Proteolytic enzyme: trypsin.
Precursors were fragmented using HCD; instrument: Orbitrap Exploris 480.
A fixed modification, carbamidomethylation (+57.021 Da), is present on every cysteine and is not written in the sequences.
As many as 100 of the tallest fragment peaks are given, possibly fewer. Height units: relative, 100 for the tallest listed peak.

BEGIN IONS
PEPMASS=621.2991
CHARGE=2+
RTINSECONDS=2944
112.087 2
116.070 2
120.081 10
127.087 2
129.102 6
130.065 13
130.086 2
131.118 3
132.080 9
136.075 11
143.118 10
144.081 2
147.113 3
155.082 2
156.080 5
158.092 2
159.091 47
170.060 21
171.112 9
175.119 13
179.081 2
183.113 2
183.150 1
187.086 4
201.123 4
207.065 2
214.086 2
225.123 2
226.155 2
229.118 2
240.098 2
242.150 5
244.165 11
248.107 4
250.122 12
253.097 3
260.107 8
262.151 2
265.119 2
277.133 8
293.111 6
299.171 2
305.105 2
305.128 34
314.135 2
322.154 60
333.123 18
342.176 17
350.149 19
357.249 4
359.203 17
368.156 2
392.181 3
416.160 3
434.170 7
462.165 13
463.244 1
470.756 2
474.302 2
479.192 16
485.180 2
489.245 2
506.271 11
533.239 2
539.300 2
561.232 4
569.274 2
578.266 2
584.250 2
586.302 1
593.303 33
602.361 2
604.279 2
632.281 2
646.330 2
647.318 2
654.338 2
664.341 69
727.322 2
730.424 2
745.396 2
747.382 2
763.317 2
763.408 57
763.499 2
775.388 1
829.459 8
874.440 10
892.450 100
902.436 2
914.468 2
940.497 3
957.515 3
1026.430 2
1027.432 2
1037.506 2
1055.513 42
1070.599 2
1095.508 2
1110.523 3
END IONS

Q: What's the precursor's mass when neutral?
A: That works out to 1240.584 Da: (m/z − 1.00728) × 2.

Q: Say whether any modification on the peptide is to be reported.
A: Nope.

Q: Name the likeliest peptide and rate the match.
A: WYEVASFPSR
Confidence in the match: 99%

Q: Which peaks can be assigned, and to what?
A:
| m/z | ion |
|---|---|
| 175.119 | y1 |
| 262.151 | y2 |
| 359.203 | y3 |
| 506.271 | y4 |
| 593.303 | y5 |
| 664.341 | y6 |
| 763.408 | y7 |
| 892.450 | y8 |
| 1055.513 | y9 |
| 350.149 | b2 |
| 479.192 | b3 |
| 158.092 | y1-NH3 |
| 342.176 | y3-NH3 |
| 489.245 | y4-NH3 |
| 646.330 | y6-H2O |
| 647.318 | y6-NH3 |
| 745.396 | y7-H2O |
| 874.440 | y8-H2O |
| 1037.506 | y9-H2O |
| 322.154 | a2 |
| 201.123 | internal-EV-CO |
| 229.118 | internal-EV |
| 265.119 | internal-YE-CO |
| 293.111 | internal-YE |
| 392.181 | internal-YEV |
| 112.087 | imm(R-NH3) |
| 120.081 | imm(F) |
| 136.075 | imm(Y) |
| 159.091 | imm(W) |
Looks chimeric with: GILQGNAMVLPK, charge 2, m/z 620.86; its peaks: y1 147.113, b2 171.112, y2 244.165, y3 357.249, y8 829.459, y9 957.515, y10 1070.599